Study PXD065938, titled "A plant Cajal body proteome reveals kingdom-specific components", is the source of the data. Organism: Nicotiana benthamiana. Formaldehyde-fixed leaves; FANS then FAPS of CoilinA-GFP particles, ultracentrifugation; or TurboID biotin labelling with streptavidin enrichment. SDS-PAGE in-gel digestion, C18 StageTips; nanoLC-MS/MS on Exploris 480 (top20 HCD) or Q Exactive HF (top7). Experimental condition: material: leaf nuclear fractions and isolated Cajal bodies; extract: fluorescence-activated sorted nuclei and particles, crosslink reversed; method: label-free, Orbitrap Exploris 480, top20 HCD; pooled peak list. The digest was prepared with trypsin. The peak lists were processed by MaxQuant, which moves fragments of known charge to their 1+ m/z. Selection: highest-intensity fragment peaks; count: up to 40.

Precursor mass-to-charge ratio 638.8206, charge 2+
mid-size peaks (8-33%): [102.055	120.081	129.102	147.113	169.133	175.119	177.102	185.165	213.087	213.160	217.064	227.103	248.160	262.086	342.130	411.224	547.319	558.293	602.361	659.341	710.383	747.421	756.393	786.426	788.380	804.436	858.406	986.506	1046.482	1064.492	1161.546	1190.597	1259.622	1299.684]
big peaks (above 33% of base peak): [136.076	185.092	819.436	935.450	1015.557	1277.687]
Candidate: SGGGDVW[Oxidation]SLLNR
P(correct): 40%
Observed mass: 1275.627 Da
Fragment ions: 804.436 -> y6+; 602.361 -> y5+; 786.426 -> y6-H2O+; 175.119 -> y1+